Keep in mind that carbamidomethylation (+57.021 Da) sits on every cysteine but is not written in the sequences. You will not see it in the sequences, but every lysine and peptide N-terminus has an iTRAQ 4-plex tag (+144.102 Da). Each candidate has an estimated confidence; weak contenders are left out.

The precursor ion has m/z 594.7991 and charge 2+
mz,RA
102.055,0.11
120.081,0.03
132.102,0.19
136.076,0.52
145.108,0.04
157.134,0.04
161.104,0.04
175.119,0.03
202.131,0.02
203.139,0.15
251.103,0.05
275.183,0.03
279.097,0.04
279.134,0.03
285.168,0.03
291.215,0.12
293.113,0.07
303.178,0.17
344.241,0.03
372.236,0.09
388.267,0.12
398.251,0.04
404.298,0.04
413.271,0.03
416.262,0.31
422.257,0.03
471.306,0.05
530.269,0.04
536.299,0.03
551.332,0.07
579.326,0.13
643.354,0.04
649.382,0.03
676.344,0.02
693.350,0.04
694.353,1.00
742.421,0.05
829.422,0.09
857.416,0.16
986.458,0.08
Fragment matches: 102.055 is imm E, 132.102 is y1, 136.076 is imm Y, 145.108 is whole tag, 202.131 is b1, 203.139 is y2, 251.103 is int YD-CO, 275.183 is a2, 279.097 is int YD, 285.168 is b2-H2O, 293.113 is int YE, 303.178 is b2, 388.267 is a3, 398.251 is b3-H2O, 416.262 is b3, 551.332 is a4, 579.326 is b4, 676.344 is b5-H2O, 694.353 is b5, 829.422 is a6, 857.416 is b6, 986.458 is b7
Peptide call: GTIYDYEAL (firm, 99%)
Modified residues: only the fixed ones
Formula: C52[13C]3H81N10[15N]O18
Monoisotopic mass: 1187.5832 Da
Intensity explained: 82%
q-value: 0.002
Cleavage: one end was not made by the enzyme

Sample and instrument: This one is from Mus musculus. Proteins were proteolysed with trypsin. Note that the instrument was Q Exactive.